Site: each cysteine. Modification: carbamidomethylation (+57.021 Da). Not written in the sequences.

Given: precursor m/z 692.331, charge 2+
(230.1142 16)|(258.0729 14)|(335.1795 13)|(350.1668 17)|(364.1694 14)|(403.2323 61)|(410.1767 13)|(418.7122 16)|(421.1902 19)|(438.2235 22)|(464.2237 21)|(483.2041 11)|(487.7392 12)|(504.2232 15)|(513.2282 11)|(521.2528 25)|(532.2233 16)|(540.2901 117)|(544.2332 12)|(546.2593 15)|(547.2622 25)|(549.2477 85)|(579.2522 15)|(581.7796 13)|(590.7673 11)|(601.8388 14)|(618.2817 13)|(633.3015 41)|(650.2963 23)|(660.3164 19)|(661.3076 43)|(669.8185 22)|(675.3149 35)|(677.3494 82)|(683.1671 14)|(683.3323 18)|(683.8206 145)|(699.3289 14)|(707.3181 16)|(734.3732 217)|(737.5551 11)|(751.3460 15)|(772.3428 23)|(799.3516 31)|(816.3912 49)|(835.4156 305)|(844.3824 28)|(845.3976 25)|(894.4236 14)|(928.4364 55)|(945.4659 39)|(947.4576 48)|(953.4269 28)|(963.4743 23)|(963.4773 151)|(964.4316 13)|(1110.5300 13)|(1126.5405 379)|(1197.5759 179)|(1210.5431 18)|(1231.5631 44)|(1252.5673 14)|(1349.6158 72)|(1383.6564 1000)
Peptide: WAYQTGHHVER
Est. probability: 0.99
Chemical formula: C62H86N20O17
Monoisotopic mass: 1382.6480 Da
Share of listed intensity explained: 72%
Bond coverage: 8 of 10
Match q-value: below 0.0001
Order not shown by the fragments: V9-R11
Fragment ions:
(230.1142 16) QT internal|(258.0729 14) none|(335.1795 13) none|(350.1668 17) none|(364.1694 14) none|(403.2323 61) y3|(410.1767 13) none|(418.7122 16) none|(421.1902 19) b3|(438.2235 22) none|(464.2237 21) none|(483.2041 11) none|(487.7392 12) none|(504.2232 15) none|(513.2282 11) none|(521.2528 25) a4|(532.2233 16) b4-NH3|(540.2901 117) y4|(544.2332 12) none|(546.2593 15) none|(547.2622 25) none|(549.2477 85) b4|(579.2522 15) none|(581.7796 13) none|(590.7673 11) none|(601.8388 14) none|(618.2817 13) none|(633.3015 41) none|(650.2963 23) b5|(660.3164 19) y5-NH3|(661.3076 43) none|(669.8185 22) none|(675.3149 35) none|(677.3494 82) y5|(683.1671 14) none|(683.3323 18) parent-H2O²⁺|(683.8206 145) parent-NH3²⁺|(699.3289 14) none|(707.3181 16) b6|(734.3732 217) y6|(737.5551 11) none|(751.3460 15) none|(772.3428 23) none|(799.3516 31) none|(816.3912 49) none|(835.4156 305) y7|(844.3824 28) b7|(845.3976 25) none|(894.4236 14) none|(928.4364 55) none|(945.4659 39) y8-H2O|(947.4576 48) none|(953.4269 28) none|(963.4743 23) y8|(963.4773 151) none|(964.4316 13) none|(1110.5300 13) none|(1126.5405 379) y9|(1197.5759 179) y10|(1210.5431 18) none|(1231.5631 44) none|(1252.5673 14) none|(1349.6158 72) none|(1383.6564 1000) parent

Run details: Species sampled: Adineta vaga. Experimental condition: material: whole animal soluble protein extract. The sample was digested using trypsin. Spectra were acquired on timsTOF Pro.